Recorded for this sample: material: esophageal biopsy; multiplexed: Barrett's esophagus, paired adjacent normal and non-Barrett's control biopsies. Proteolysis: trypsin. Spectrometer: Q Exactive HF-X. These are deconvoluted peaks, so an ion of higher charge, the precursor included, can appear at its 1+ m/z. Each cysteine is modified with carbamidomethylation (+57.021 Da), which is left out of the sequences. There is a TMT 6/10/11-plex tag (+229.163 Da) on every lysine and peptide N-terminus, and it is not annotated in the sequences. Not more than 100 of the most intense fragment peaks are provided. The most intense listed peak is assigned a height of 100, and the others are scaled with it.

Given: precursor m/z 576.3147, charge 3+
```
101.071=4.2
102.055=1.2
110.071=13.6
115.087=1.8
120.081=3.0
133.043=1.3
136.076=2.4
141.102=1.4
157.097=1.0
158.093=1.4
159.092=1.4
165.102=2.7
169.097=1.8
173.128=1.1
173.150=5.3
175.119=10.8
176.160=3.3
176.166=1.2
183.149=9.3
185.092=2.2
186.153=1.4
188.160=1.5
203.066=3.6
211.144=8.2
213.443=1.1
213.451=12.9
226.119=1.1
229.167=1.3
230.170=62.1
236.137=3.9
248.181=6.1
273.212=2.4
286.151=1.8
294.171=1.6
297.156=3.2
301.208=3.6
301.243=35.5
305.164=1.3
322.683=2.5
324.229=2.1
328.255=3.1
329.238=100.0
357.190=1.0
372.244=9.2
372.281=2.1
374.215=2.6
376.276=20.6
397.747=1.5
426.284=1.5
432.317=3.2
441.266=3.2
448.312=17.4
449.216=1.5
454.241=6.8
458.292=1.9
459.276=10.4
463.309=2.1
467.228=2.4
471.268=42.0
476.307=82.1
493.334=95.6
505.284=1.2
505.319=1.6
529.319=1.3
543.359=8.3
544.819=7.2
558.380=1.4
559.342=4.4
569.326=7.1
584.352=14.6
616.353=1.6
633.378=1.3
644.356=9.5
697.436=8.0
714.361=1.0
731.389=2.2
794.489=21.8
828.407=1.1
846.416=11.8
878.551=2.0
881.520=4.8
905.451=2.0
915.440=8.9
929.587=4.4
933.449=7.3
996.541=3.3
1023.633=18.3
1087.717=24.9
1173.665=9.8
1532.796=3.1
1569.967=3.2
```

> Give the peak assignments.
m/z 230.17: cleaved tag
m/z 471.27: y4
m/z 794.49: y7
m/z 584.35: y5
m/z 846.42: b7
m/z 175.12: y1
m/z 459.28: b3
m/z 644.36: b5
m/z 372.24: b2
m/z 915.44: b8-H2O
m/z 697.44: y6
m/z 933.45: b8
m/z 569.33: b4-H2O
m/z 454.24: y4-NH3
m/z 881.52: y8
m/z 101.07: imm. Q
m/z 236.14: y4²⁺
m/z 301.21: b1
m/z 996.54: y9
m/z 441.27: y8²⁺
m/z 297.16: internal PAQ
m/z 374.22: y3
m/z 273.21: a1
m/z 731.39: b6
m/z 324.23: internal PLL
m/z 905.45: a8
m/z 286.15: y2-NH3
m/z 397.75: y7²⁺
m/z 158.09: y1-NH3
m/z 828.41: b7-H2O
m/z 357.19: y3-NH3
m/z 714.36: b6-NH3

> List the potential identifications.
AASQGSDSPLLPAQR [99%]

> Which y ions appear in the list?
y1, y3, y4, y5, y6, y7, y8 and y9.

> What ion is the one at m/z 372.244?
The peak at m/z 372.244 is the ion b2, which here means the first 2 residues (AA), charge 1+.